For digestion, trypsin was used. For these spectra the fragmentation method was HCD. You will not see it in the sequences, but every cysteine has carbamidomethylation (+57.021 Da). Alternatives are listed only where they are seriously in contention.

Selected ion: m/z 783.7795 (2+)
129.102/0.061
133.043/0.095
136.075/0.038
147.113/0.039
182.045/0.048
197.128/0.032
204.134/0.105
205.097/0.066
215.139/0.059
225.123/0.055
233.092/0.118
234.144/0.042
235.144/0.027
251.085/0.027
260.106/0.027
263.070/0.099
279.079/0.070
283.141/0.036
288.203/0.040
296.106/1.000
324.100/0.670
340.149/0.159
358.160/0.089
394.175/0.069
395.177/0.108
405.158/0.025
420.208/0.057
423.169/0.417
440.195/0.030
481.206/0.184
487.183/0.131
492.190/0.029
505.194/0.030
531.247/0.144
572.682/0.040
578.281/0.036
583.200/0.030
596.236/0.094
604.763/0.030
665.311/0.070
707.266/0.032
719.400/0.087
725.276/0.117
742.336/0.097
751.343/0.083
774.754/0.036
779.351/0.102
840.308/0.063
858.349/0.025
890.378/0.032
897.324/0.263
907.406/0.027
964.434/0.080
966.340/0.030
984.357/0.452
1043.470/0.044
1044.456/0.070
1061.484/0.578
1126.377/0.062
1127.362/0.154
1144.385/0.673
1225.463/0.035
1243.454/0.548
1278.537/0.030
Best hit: CYVCSGDEDSCSK
Conf.: 0.99
Chemical formula: C59H91N17O27S3
Error: +0.8 ppm
Cleavages seen: 11 of 12
Neutral mass: 1565.544 Da
Stretches of unproven order: C1-Y2
What each peak is: y1 +K 147.113; y2 +S 234.144; y3 +C 394.175; y4 +S 481.206; y5 +D 596.236; y6 +E 725.276; y7 +D 840.308; y8 +G 897.324; y9 +S 984.357; y10 +C 1144.385; y11 +V 1243.454; b2 +CY 324.100; b3 +V 423.169; b4 +C 583.200; y1-H2O 129.102; y6-H2O 707.266; y9-H2O 966.340; y10-H2O 1126.377; y10-NH3 1127.362; b3-H2O 405.158; a1 133.043; a2 296.106; a3 395.177; VC internal 260.106; Y immonium 136.075